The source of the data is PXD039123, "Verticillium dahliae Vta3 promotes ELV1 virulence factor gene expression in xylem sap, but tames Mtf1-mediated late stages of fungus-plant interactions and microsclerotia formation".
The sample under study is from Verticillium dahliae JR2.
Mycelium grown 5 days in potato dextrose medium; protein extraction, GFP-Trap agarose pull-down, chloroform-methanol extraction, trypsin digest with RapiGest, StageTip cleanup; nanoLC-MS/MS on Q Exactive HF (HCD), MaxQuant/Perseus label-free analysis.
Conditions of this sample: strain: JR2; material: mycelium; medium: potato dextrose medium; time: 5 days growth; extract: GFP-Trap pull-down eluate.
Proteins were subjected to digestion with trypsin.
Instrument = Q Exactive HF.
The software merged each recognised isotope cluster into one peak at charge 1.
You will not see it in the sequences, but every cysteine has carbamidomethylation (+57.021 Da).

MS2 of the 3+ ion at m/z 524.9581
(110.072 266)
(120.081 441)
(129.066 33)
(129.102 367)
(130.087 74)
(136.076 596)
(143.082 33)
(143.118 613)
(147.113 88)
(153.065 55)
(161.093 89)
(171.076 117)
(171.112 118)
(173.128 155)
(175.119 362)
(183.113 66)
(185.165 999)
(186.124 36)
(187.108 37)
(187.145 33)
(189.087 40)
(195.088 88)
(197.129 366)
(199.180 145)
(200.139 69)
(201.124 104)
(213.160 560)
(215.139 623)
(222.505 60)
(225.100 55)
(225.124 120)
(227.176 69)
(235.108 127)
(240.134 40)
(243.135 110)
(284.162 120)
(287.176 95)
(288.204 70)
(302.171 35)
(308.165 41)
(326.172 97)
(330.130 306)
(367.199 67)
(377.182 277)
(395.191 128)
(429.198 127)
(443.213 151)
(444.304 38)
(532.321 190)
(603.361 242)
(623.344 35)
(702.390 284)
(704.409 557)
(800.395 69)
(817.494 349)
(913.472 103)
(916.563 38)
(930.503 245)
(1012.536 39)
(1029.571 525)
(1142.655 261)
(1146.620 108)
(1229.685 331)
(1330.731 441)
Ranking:
1) ELTSLVLDEERLR [near certain]
Modifications: none; Precursor error: +0.4 ppm; Matched intensity: 32%; Cleavages seen: 10 of 12; Precursor neutral mass: 1571.852 Da; Order not fixed by the main ion series: E1-L2, L7-D8
Fragment annotation:
m/z 175.119: y1
m/z 288.204: y2
m/z 444.304: y3
m/z 287.176: y4^2+
m/z 702.390: y5
m/z 930.503: y7
m/z 1029.571: y8
m/z 1142.655: y9
m/z 1229.685: y10
m/z 1330.731: y11
m/z 243.135: b2
m/z 800.395: y6-NH3
m/z 913.472: y7-NH3
m/z 1012.536: y8-NH3
m/z 225.124: b2-H2O
m/z 326.172: b3-H2O
m/z 215.139: a2
m/z 284.162: int. LTS-H2O
m/z 302.171: int. LTS